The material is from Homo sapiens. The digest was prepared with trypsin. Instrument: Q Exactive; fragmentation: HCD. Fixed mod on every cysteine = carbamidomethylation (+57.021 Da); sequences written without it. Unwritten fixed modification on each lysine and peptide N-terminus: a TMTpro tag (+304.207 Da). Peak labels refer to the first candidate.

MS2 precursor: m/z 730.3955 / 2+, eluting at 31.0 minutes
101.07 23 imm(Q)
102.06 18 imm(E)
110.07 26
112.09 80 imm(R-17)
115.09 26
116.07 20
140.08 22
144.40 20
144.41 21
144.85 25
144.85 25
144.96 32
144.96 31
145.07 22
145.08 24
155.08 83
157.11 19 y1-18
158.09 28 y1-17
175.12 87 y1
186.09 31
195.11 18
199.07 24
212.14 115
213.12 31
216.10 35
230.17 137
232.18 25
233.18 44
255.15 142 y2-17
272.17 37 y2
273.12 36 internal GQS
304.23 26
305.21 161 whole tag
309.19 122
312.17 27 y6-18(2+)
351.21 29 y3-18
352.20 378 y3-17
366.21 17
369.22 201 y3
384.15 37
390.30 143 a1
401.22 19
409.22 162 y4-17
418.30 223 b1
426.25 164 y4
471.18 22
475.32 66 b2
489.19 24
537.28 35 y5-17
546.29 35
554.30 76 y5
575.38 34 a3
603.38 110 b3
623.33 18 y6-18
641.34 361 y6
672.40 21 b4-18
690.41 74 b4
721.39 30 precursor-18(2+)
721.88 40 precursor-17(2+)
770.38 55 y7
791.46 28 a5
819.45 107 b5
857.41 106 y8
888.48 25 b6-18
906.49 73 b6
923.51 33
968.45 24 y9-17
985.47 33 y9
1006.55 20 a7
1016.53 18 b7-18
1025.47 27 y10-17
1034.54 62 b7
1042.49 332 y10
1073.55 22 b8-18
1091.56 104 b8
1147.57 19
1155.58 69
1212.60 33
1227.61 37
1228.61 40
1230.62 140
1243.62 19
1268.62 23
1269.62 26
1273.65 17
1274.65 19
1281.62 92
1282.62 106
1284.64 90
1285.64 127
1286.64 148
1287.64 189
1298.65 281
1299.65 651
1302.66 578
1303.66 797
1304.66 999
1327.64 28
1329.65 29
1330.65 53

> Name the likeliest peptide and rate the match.
LGQSESQGPPR (prob. 99%)

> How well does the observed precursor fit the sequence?
Referenced to the computed m/z of 730.3948, the error is +0.9 ppm.